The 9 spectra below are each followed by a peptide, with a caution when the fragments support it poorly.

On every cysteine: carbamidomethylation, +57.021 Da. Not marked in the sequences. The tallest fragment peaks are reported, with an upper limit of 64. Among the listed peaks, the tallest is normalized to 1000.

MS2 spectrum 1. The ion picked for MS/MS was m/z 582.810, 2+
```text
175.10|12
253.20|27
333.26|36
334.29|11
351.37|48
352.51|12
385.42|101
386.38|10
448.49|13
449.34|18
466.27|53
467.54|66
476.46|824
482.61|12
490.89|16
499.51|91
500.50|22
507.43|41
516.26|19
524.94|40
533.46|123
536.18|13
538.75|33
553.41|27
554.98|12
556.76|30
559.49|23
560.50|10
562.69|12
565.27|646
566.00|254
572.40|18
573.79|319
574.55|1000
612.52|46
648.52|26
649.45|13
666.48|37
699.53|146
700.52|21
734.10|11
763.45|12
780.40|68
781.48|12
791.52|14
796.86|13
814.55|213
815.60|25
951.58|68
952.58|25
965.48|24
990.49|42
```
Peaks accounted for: 385.42 y3 | 499.51 y4 | 612.52 y5 | 699.53 y6 | 814.55 y7 | 951.58 y8 | 476.46 y8 2+ | 533.46 y9 2+ | 351.37 b3 | 466.27 b4 | 553.41 b5 | 666.48 b6 | 780.40 b7 | 990.49 b9 | 333.26 b3-H2O | 648.52 b6-H2O | 573.79 prec-H2O 2+ | 352.51 b3 13C | 386.38 y3 13C | 500.50 y4 13C | 700.52 y6 13C | 781.48 b7 13C | 815.60 y7 13C | 952.58 y8 13C
Peptide matches:
* VNHDSINPIR | confident
Mods: none; Calculated mass: 1163.6047 Da; Cleavages seen: 8 of 9; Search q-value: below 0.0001

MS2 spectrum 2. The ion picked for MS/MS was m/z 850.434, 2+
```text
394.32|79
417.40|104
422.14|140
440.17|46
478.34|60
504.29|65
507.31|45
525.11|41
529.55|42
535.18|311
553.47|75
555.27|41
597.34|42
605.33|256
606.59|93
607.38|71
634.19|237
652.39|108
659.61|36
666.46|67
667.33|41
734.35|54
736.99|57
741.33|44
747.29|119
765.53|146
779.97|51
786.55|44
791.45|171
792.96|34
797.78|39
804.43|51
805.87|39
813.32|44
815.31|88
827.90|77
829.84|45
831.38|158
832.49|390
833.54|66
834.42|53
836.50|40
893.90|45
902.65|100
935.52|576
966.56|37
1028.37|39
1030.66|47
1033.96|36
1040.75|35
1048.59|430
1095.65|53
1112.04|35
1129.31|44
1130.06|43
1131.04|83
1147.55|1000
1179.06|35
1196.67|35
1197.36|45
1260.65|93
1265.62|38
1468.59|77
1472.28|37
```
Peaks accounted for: 417.40 y4 | 504.29 y5 | 605.33 y6 | 734.35 y7 | 791.45 y8 | 935.52 y10 | 1048.59 y11 | 1147.55 y12 | 1260.65 y13 | 440.17 b5 | 553.47 b6 | 652.39 b7 | 765.53 b8 | 966.56 b11 | 1095.65 b12 | 1196.67 b13 | 831.38 y9-NH3 | 1030.66 y11-H2O | 422.14 b5-H2O | 535.18 b6-H2O | 634.19 b7-H2O | 747.29 b8-H2O | 1265.62 b14-H2O
Peptide matches:
* EGGPVIVLSGGETSGQGR | confident
Mods: none; Calculated mass: 1698.8537 Da; Cleavages seen: 9 of 17; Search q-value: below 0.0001

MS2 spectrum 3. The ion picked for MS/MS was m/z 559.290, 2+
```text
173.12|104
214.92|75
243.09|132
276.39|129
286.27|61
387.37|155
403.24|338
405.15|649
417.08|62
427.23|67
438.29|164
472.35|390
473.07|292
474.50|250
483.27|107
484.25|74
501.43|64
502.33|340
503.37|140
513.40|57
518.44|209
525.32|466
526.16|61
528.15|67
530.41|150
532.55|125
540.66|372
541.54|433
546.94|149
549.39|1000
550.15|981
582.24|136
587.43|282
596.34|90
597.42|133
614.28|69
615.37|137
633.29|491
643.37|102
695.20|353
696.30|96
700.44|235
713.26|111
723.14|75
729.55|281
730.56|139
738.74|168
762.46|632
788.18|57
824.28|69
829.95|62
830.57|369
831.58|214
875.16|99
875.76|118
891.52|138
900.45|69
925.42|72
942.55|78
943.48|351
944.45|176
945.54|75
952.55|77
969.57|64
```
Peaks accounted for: 276.39 y2 | 405.15 y3 | 518.44 y4 | 633.29 y5 | 762.46 y6 | 438.29 y7 2+ | 243.09 b2 | 713.26 b6 | 943.48 b8 | 501.43 y4-NH3 | 615.37 y5-H2O | 582.24 b5-H2O | 824.28 b7-H2O | 925.42 b8-H2O | 944.45 b8 13C
Peptide matches:
* ELIEDIETR | confident
Mods: none; Calculated mass: 1116.5663 Da; Cleavages seen: 7 of 8; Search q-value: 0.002

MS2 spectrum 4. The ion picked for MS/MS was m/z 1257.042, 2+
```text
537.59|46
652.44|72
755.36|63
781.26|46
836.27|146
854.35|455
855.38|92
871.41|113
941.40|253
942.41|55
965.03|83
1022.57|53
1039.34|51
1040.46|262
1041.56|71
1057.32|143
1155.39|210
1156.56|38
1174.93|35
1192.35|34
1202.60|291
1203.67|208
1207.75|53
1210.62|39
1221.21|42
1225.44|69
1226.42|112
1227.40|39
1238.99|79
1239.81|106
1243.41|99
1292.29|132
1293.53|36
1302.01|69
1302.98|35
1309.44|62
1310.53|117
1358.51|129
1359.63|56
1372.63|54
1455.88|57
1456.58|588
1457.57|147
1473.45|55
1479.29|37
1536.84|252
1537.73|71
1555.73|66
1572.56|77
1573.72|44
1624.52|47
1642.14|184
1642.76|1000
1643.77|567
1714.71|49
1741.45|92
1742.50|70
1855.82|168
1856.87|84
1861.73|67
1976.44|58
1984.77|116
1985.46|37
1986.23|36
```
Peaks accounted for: 652.44 y6 | 781.26 y7 | 941.40 y8 | 1155.39 y10 | 1456.58 y12 | 1642.76 y13 | 1741.45 y14 | 1855.82 y15 | 1984.77 y16 | 871.41 b8 | 1057.32 b9 | 1243.41 b10 | 1358.51 b11 | 1473.45 b12 | 1572.56 b13 | 1861.73 b15 | 1624.52 y13-H2O | 755.36 b7-NH3 | 854.35 b8-NH3 | 1039.34 b9-H2O | 1225.44 b10-H2O | 1226.42 b10-NH3 | 1555.73 b13-NH3 | 1714.71 b14-H2O | 1040.46 y9 or b9-NH3 | 855.38 b8-NH3 13C | 942.41 y8 13C | 1156.56 y10 13C | 1227.40 b10-NH3 13C | 1359.63 b11 13C | 1457.57 y12 13C | 1573.72 b13 13C | 1643.77 y13 13C | 1742.50 y14 13C | 1856.87 y15 13C
Peptide matches:
* GPCTIENVWWDDVCEDAATFK | confident
Mods: only the fixed ones; Calculated mass: 2512.0675 Da; Cleavages seen: 11 of 20; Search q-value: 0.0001

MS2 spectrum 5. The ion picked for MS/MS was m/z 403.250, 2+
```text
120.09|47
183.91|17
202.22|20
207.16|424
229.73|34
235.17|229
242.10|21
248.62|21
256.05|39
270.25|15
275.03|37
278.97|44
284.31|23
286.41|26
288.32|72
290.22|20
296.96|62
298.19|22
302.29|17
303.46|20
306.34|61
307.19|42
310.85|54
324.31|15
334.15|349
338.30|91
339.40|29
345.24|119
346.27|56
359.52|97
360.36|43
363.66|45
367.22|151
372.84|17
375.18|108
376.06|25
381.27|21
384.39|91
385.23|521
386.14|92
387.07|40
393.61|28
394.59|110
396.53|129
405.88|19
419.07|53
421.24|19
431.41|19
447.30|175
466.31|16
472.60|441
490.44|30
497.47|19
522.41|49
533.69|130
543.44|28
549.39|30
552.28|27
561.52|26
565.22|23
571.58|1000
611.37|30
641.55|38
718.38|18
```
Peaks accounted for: 288.32 y2 | 359.52 y3 | 472.60 y4 | 571.58 y5 | 235.17 b2 | 334.15 b3 | 447.30 b4 | 207.16 a2 | 306.34 a3 | 394.59 prec-H2O 2+ | 120.09 imm(F)
Peptide matches:
* SFVLALR | confident
Mods: none; Calculated mass: 804.4858 Da; Cleavages seen: 4 of 6; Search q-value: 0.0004

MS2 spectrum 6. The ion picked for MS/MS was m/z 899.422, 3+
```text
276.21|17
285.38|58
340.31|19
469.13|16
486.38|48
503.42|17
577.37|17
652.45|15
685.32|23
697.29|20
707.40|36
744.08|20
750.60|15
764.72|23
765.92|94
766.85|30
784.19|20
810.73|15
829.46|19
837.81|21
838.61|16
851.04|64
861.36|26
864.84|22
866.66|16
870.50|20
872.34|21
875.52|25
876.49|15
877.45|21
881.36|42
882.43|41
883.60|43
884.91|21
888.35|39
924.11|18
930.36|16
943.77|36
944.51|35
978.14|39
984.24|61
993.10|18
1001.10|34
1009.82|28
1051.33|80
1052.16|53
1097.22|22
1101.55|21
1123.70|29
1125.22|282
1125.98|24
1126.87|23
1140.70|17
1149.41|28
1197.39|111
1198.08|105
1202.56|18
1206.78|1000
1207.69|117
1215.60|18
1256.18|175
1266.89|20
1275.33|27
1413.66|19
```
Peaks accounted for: 765.92 y14 2+ | 851.04 y16 2+ | 1001.10 y18 2+ | 1206.78 y21 2+ | 1256.18 y22 2+ | 1197.39 y21-H2O 2+ | 1125.22 y20 2+ or b20-H2O 2+
Peptide matches:
* NAVYFTNWGIYGANHQPADFPADK | probable
Mods: none; Calculated mass: 2695.2455 Da; Cleavages seen: 5 of 23; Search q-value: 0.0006

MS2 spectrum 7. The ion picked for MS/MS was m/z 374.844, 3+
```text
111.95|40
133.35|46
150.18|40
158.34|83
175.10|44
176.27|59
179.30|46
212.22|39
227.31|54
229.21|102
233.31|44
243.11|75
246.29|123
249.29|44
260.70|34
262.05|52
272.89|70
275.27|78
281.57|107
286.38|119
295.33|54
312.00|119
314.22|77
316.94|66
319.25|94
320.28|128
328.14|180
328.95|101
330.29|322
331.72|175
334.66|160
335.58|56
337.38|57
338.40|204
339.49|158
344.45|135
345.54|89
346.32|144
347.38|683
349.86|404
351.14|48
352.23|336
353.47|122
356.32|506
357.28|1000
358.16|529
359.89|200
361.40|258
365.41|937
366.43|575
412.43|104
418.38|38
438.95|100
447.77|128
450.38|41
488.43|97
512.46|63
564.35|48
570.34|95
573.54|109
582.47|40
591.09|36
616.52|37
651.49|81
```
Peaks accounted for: 412.43 y7 2+ | 447.77 y8 2+ | 229.21 b2 | 357.28 b4
Peptide matches:
* DLAGTDEHHK | likely

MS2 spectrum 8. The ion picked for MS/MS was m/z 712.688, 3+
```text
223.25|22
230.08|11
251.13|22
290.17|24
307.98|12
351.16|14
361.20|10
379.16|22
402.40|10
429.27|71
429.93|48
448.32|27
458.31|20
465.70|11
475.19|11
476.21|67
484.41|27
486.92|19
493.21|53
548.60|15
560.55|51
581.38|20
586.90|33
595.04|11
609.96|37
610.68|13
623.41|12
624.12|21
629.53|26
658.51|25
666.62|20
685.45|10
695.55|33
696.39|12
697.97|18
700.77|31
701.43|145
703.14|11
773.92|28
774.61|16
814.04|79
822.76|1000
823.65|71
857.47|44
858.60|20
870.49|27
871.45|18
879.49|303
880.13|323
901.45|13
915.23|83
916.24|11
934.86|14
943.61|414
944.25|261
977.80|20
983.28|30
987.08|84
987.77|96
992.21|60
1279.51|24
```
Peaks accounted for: 857.47 y7 | 429.27 y7 2+ | 560.55 y9 2+ | 609.96 y10 2+ | 773.92 y13 2+ | 822.76 y14 2+ | 879.49 y15 2+ | 586.90 y15 3+ | 915.23 y16 2+ | 943.61 y17 2+ | 629.53 y17 3+ | 987.08 y18 2+ | 251.13 b2 | 379.16 b4 | 493.21 b5 | 1279.51 b12 | 870.49 y15-H2O 2+ | 290.17 b3-H2O | 476.21 b5-NH3 | 223.25 a2 | 858.60 y7 13C
Peptide matches:
* YSGANPTNLVFDPSRDNLR | confident
Mods: none; Calculated mass: 2135.0396 Da; Cleavages seen: 9 of 18; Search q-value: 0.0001

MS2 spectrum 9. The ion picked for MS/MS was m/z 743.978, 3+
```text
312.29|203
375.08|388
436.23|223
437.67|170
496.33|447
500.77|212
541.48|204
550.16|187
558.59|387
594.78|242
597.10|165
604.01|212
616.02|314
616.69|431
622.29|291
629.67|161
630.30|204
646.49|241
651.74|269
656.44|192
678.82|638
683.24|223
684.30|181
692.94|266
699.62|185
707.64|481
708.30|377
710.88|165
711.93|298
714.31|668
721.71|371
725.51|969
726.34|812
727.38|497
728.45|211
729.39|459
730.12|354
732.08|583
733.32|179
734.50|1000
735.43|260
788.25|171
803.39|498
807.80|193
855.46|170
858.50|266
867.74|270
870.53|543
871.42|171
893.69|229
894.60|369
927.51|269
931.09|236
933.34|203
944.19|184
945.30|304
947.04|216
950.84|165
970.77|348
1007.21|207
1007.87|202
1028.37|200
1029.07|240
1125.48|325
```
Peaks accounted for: 496.33 y4 | 656.44 y5 | 803.39 y6 | 945.30 y8 | 646.49 y11 2+ | 870.53 y15 2+ | 970.77 y17 2+ | 1125.48 b11 | 678.82 b13 2+ | 714.31 b14 2+ | 788.25 b15 2+ | 867.74 b16 2+ | 947.04 b18 2+ | 1028.37 b19 2+ | 927.51 y16 2+ or y8-H2O
Peptide matches:
* STTSNSM(ox)TLADCAAFCTGYR | confident
Mods: oxidation on M7; Calculated mass: 2228.9137 Da; Cleavages seen: 11 of 19; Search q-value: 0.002

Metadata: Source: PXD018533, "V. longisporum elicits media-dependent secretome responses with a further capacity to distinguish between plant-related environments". The sample is from Verticillium longisporum. The study compares the secreted proteins (exoproteome) of the vascular plant pathogen Verticillium longisporum grown in different media, including non-plant media, pectin-rich simulated xylem medium and xylem sap extracted from Brassica napus. Pre-grown mycelium was shifted into each medium for four days, and supernatant proteins were analysed by gel-based label-free LC-MS/MS. The sample: strain: Vl43; material: culture supernatant (exoproteome); medium: simulated xylem medium; time: 4 days in test medium after 4 days pre-culture. For digestion, trypsin was used. Spectra were acquired by CID fragmentation; the instrument was LTQ Orbitrap Velos. Low-resolution MS/MS; allow 0.5 m/z on fragment masses.